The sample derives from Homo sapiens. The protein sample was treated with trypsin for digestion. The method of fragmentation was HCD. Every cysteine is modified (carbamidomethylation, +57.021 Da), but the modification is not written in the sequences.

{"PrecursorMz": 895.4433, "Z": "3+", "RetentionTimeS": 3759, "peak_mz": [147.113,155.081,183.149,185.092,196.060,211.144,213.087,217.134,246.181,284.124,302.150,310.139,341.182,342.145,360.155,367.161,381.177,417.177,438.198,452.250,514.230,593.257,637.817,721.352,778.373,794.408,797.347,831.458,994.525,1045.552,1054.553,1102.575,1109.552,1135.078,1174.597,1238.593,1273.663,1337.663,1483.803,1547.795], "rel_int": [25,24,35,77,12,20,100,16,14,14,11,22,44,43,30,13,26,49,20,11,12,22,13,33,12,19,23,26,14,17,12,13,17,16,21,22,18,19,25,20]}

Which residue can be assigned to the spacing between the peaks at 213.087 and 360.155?
Subtraction gives 147.068, which matches the residue mass of phenylalanine (F) (147.068).

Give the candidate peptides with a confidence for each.
DPFGPPDAPDKPIVEDVTSNSM[+15.9949]LVK, probability 0.99

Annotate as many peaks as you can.
y1 147.113 | y2 246.181 | y7 794.408 | y9 994.525 | y10 1109.552 | y11 1238.593 | y12 1337.663 | y14 1547.795 | b2 213.087 | b3 360.155 | b4 417.177 | b5 514.230 | b8 797.347 | y8-CH4SO 831.458 | y10-CH4SO 1045.552 | y11-CH4SO 1174.597 | y12-CH4SO 1273.663 | y14-CH4SO 1483.803 | b3-H2O 342.145 | a2 185.092 | int. GP 155.081 | int. PI-CO 183.149 | int. PI 211.144 | int. PDA 284.124 | int. PFG 302.150 | int. PPD 310.139 | int. PDK 341.182 | int. GPPD 367.161 | int. PPDA 381.177 | int. PPDAPD 593.257

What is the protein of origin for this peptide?
Titin (TTN, Q8WZ42), residues 15825 to 15849.

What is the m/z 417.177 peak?
It is b4 at m/z 417.177: the first 4 residues (DPFG), charge 1+.

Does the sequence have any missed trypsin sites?
There are none.